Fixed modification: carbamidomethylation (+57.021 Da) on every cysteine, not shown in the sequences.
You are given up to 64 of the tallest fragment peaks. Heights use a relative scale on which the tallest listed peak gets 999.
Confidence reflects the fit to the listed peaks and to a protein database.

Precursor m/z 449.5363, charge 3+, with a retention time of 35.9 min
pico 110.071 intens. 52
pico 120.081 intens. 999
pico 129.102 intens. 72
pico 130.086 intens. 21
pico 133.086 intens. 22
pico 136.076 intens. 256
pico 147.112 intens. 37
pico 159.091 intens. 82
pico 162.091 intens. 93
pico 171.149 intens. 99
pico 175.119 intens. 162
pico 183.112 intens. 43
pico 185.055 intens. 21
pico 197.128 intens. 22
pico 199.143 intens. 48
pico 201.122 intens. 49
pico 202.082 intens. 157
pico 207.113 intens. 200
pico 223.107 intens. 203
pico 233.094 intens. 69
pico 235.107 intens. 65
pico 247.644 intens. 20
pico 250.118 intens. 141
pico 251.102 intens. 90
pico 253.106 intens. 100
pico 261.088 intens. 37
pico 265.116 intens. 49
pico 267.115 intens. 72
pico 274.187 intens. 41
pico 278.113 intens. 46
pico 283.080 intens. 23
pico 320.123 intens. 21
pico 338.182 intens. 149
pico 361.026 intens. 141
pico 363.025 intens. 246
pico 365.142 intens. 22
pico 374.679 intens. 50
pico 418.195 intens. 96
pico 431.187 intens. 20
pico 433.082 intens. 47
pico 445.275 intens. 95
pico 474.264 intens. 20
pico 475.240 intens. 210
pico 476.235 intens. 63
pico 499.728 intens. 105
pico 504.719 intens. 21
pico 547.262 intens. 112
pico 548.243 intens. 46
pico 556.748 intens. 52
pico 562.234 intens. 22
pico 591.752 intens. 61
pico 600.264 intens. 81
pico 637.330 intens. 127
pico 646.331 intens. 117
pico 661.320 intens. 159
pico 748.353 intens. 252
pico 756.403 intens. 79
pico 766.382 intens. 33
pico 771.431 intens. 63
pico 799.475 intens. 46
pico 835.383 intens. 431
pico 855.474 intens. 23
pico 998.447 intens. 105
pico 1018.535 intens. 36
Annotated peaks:
- 175.119: y1
- 338.182: y2
- 475.240: y3
- 661.320: y4
- 748.353: y5
- 374.679: y5²⁺
- 835.383: y6
- 418.195: y6²⁺
- 998.447: y7
- 499.728: y7²⁺
- 556.748: y8²⁺
- 600.264: y9²⁺
- 235.107: b2
- 591.752: y9-NH3²⁺
- 207.113: a2
- 202.082: internal SN
- 223.107: internal YS-CO
- 233.094: internal YS-H2O
- 250.118: internal NY-CO
- 251.102: internal YS
- 278.113: internal NY
- 365.142: internal SNY
- 110.071: imm(H)
- 120.081: imm(F)
- 136.076: imm(Y)
- 159.091: imm(W)
Peptide call: FSNYSSWHYR (confident, 99%)
Monoisotopic mass: 1345.5840 Da
Error: +2.3 ppm
Matched intensity: 66%
Bond coverage: 9 of 9
Measured neutral mass: 1345.587 Da
Order not shown by the fragments: none

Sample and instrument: The sample originates from Homo sapiens. Fragmented using HCD.